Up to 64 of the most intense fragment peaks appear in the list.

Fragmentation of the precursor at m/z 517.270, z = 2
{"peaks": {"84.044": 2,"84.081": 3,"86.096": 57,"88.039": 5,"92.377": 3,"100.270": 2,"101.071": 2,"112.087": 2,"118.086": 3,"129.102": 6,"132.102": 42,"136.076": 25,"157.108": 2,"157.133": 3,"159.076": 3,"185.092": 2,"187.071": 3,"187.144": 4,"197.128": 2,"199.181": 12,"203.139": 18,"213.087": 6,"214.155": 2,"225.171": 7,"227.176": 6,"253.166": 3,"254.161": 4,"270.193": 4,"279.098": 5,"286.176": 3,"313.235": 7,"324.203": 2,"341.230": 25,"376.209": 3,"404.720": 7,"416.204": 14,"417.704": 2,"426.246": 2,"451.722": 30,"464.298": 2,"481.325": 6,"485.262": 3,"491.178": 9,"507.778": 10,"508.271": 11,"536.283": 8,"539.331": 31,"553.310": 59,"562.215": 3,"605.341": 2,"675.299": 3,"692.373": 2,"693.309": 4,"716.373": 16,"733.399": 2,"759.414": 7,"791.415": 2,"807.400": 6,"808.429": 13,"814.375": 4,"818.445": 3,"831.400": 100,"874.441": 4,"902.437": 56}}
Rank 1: RLAPDYDAL, secure
Molecular formula: C46H72N12O15
Theoretical neutral mass: 1032.5240 Da
Cleavages seen: 6 of 8
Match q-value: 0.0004
Protein: Large ribosomal subunit protein uL23 (RPL23A, P62750)
Species: Homo sapiens
Order not fixed by the main ion series: R1-L2, P4-D5
Peak annotations: 86.096 is immonium L/I, 88.039 is immonium D, 112.087 is immonium R-NH3, 132.102 is y_1, 136.076 is immonium Y, 159.076 is internal DA-CO, 185.092 is internal PD-CO, 187.071 is internal DA, 203.139 is y_2, 213.087 is internal PD, 253.166 is b_2-NH3, 270.193 is b_2, 279.098 is internal DY, 313.235 is a_3, 324.203 is b_3-NH3, 341.230 is b_3, 416.204 is b_7^2, 451.722 is b_8^2, 491.178 is internal PDYD, 536.283 is b_5-NH3, 553.310 is b_5, 562.215 is internal PDYDA, 675.299 is y_6-H2O, 693.309 is y_6, 716.373 is b_6, 814.375 is b_7-NH3, 831.400 is b_7, 874.441 is a_8, 902.437 is b_8

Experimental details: The sample was taken from Homo sapiens. Experimental condition: run type: fraction series; strain: SK-N-MC expressing HLA-A*02:01; material: cells; health: Ewing sarcoma; treatment: interferon gamma; dose: 100 IU/mL; time: 24 h; extract: HLA class I peptides (bb7.2 immunoprecipitation); fraction: 8. Prep note: protease digestion skipped. The instrument in this experiment was Orbitrap Fusion; ions were fragmented by HCD.